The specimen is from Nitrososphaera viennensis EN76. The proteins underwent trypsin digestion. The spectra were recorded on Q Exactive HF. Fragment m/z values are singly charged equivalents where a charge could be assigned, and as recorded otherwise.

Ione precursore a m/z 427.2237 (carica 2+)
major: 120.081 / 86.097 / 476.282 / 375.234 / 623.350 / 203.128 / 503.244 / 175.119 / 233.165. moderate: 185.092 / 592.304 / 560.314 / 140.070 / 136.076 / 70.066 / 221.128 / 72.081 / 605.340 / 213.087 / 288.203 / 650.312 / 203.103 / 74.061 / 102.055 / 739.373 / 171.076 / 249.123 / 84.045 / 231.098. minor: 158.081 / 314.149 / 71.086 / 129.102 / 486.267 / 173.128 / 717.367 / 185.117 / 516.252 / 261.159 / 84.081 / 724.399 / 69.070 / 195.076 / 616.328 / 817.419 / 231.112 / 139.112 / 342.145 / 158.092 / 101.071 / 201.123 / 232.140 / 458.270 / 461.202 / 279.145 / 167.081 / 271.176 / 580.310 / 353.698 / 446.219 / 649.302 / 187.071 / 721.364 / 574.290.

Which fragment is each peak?
y1: 175.119
y2: 288.203
b2: 201.123
y1-17: 158.092
y2-17: 271.176
a1: 74.061
a2: 173.128
imm V: 72.081
imm L/I: 86.097
imm Y: 136.076

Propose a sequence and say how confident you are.
TVDSYLR
Reliability: probable, 85%
Also possible: something unlisted (unlikely, 15%)

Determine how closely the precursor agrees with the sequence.
The calculated value is m/z 427.2243, and the resulting error is -1.5 ppm.

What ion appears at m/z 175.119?
The peak at m/z 175.119 is assigned to y1, which represents the last residue (R), charge 1+.